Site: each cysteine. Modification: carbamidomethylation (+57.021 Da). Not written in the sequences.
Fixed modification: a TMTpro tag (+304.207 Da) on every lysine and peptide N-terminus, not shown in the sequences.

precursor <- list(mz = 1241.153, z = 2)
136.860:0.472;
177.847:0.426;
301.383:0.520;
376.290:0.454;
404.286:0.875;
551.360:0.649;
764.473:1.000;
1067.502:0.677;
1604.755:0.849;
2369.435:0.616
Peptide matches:
1) VFVGGLPPDIDEDEITASFR (fairly confident)
Chemical formula: C106[13C]7H174N24[15N]2O36 | Intensity explained: 69% | Backbone bonds with an ion: 5 of 19 | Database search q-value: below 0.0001
Fragment assignments:
  764.473 b5
  404.286 b1
  1604.755 y14
  1067.502 y9
  551.360 b2
  376.290 a1

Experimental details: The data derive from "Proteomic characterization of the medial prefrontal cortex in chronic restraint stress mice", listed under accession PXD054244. Species of origin: Mus musculus. Experimental condition: material: medial prefrontal cortex. Proteins were subjected to digestion with trypsin. The mass spectrometer used for acquisition was Orbitrap Fusion Lumos.